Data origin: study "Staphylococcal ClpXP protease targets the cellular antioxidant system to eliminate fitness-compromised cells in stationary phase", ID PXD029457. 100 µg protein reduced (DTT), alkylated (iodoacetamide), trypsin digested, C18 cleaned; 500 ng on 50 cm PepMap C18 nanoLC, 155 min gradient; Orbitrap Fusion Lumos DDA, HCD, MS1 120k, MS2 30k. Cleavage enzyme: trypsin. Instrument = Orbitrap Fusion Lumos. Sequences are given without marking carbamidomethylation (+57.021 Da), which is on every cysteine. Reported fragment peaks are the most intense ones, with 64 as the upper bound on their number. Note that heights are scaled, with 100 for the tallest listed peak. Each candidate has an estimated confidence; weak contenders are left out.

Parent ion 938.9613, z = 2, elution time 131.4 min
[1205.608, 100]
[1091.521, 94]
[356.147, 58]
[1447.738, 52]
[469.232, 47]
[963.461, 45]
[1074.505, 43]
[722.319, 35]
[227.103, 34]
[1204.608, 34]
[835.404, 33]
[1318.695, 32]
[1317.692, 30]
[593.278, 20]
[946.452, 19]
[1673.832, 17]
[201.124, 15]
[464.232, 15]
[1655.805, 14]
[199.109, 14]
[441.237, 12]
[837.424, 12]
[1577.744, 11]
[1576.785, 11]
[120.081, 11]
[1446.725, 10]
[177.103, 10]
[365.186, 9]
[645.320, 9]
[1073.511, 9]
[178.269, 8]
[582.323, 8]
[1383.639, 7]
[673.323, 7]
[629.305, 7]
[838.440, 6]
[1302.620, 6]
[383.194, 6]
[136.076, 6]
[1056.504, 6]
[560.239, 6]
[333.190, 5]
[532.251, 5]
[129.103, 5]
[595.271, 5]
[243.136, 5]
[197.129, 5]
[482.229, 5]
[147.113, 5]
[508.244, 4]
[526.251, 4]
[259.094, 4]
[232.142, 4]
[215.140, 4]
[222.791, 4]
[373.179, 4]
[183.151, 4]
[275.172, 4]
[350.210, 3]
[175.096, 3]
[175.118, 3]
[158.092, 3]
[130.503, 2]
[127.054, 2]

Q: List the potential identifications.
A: GFPEELIQQIEEMTGR 0.99

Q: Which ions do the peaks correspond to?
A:
- y1, 175.118
- y2, 232.142
- y3, 333.190
- y4, 464.232
- y5, 593.278
- y6, 722.319
- y7, 835.404
- y8, 963.461
- y8²⁺, 482.229
- y9, 1091.521
- y10, 1204.608
- y11, 1317.692
- y12, 1446.725
- b5, 560.239
- b6, 673.323
- y1-NH3, 158.092
- y9-H2O, 1073.511
- y9-NH3, 1074.505
- y14-NH3, 1655.805
- a2, 177.103
- int PE-CO, 199.109
- int EL-CO, 215.140
- int PE, 227.103
- int EL, 243.136
- int EE, 259.094
- int PEE, 356.147
- int PEEL, 469.232
- immonium F, 120.081
- y11 iso1, 1318.695

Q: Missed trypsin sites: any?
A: No missed cleavages.

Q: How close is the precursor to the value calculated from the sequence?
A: Using the theoretical m/z of 938.9591, one obtains an error of +2.3 ppm.